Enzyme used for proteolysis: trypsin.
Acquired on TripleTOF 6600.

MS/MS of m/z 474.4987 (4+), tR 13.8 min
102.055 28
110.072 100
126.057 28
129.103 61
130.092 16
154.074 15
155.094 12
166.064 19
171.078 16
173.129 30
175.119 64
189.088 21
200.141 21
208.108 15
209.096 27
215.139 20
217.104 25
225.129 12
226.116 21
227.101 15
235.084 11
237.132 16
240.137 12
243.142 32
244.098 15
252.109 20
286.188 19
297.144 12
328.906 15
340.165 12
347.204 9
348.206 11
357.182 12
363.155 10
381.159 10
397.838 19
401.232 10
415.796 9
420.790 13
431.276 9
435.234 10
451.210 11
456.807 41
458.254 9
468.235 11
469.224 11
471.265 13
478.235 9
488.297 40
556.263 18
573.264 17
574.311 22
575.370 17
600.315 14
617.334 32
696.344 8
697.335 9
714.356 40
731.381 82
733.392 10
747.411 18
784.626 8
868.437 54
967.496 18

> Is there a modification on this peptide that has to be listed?
No modifications to list.

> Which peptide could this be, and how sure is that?
SENKNIEIVHNEGQKR, secure

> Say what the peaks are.
175.12 y1 +R; 431.28 y3 +QK; 488.30 y4 +G; 617.33 y5 +E; 731.38 y6 +N; 868.44 y7 +H; 967.50 y8 +V; 573.26 b5; 286.19 y2-NH3; 471.27 y4-NH3; 600.32 y5-NH3; 714.36 y6-NH3; 357.18 y6-H2O++; 189.09 a2; 102.06 E immonium; 110.07 H immonium

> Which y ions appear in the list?
y1, y3, y4, y5, y6, y7 and y8.

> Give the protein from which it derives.
Predicted acetyltransferase (Cgl2564, Q8NMK9), residues 2 to 17.

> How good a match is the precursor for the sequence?
With a calculated m/z of 474.4987, the error comes to 0.0 ppm.